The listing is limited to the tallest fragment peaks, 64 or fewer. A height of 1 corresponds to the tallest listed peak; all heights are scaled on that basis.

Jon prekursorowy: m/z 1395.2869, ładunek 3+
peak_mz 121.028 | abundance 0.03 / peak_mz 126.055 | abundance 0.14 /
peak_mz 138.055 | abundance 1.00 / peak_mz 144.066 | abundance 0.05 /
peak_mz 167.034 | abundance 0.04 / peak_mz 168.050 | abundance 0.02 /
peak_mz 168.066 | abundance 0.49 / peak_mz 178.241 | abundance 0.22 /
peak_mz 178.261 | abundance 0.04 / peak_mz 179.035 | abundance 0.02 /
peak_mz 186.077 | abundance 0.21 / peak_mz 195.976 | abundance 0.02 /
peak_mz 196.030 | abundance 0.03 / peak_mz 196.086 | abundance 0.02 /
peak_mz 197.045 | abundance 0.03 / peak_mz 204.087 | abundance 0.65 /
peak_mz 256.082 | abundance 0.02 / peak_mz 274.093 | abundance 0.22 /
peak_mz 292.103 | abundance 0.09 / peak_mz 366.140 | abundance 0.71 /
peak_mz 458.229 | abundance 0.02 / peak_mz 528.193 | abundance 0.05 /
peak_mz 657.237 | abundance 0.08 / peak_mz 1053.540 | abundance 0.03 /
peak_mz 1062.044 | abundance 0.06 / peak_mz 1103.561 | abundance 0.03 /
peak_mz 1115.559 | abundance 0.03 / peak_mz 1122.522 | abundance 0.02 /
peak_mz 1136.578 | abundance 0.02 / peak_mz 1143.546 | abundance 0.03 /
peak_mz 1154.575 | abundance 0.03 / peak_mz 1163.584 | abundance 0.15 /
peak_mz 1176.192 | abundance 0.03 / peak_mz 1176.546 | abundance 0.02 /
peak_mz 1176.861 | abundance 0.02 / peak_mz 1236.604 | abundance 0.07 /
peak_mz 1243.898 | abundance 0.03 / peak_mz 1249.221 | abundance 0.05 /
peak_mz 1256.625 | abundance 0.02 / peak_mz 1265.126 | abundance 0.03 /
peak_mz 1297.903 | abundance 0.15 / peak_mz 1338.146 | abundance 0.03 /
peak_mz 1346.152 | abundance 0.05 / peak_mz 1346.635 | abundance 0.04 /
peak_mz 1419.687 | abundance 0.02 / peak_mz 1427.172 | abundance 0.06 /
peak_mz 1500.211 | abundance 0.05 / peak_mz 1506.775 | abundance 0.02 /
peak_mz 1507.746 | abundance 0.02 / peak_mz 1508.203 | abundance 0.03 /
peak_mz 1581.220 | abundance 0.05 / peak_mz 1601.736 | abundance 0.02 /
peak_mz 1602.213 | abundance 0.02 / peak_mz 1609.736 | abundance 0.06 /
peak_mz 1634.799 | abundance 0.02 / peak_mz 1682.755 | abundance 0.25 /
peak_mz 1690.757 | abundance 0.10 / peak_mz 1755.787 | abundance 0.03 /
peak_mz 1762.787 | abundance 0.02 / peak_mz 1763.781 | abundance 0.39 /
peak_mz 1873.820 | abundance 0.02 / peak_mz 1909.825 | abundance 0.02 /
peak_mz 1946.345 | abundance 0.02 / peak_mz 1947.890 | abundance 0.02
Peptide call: VDKDLQSLEDILHQVEN(HexNAc4Hex5Fuc1NeuAc1)K at M+1
How sure: 90%
Lower-ranked matches: none
Calculated monoisotopic mass: 4181.8256 Da
Bond coverage: 4 of 17
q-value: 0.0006
Protein match: Fibrinogen gamma chain (FGG, P02679)
Location: 62-79
Residues whose order the peaks leave open: V1-D4, L5-D10, L12-H13, Q14-K18
Peak annotations:
- 138.06: ox HexNAc fragment
- 144.07: ox HexNAc fragment
- 168.07: ox HexNAc-2H2O
- 186.08: ox HexNAc-H2O
- 204.09: ox HexNAc
- 274.09: ox NeuAc-H2O
- 292.10: ox NeuAc
- 366.14: ox HexHexNAc
- 458.23: b4
- 528.19: ox Hex2HexNAc
- 657.24: ox HexHexNAcNeuAc
- 1062.04: Y0++
- 1115.56: a10
- 1143.55: b10
- 1163.58: Y1++
- 1236.60: Y1+Fuc++
- 1256.63: b11
- 1265.13: Y2++
- 1338.15: Y2+Fuc++
- 1346.15: Y3++
- 1427.17: Y4++
- 1506.78: b13
- 1508.20: Y5++

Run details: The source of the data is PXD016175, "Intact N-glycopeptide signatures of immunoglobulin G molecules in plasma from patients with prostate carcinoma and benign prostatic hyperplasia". The sample was taken from Homo sapiens. Sample details: material: blood plasma, purified IgG; clinical group: benign prostatic hyperplasia; extract: HILIC N-glycopeptide enrichment. The protease here was trypsin. Spectra from Orbitrap Fusion Lumos, fragmentation method HCD.